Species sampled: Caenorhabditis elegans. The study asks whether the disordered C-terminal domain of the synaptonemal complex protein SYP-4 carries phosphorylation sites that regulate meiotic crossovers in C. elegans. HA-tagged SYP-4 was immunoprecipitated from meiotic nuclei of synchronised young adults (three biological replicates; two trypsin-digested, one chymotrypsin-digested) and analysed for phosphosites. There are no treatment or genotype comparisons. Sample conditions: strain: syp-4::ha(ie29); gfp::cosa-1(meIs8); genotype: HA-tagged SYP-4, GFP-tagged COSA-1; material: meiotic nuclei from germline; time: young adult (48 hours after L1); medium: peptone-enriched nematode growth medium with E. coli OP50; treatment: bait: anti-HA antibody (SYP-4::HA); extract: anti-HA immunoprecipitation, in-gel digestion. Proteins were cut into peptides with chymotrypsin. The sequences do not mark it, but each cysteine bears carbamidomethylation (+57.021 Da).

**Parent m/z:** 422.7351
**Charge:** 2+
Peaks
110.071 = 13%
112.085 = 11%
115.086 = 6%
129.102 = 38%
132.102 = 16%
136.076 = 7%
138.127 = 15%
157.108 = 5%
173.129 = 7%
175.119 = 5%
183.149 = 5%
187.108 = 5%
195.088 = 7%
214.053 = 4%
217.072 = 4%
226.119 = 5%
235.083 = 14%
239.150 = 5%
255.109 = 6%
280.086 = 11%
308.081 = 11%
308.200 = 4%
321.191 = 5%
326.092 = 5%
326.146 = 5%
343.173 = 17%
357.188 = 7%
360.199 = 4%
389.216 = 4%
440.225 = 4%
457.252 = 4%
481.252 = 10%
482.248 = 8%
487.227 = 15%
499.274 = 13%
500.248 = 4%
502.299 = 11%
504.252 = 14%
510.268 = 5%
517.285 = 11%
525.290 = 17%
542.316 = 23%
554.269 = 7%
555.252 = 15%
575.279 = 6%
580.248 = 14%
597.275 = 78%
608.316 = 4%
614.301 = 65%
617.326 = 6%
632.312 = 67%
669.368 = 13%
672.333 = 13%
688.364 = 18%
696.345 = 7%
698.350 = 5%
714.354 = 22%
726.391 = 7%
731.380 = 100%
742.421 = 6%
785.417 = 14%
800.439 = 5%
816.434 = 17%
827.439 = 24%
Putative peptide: RADRDVL
Probability correct: 0.99
Competing matches: none close
Chemical formula: C34H61N13O12 | Monoisotopic mass: 843.4563 Da | Precursor error: -0.7 ppm | Intensity explained: 28% | Bonds covered: 6 of 6 | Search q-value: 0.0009 | Organism: Caenorhabditis elegans | Neutral mass: 843.456 Da
Labelled peaks:
mz,ion
132.102,y1
326.146,b3-NH3
343.173,b3
357.188,b6^2
482.248,b4-NH3
499.274,b4
502.299,y4
597.275,b5-NH3
614.301,b5
617.326,y5
688.364,y6
696.345,b6-NH3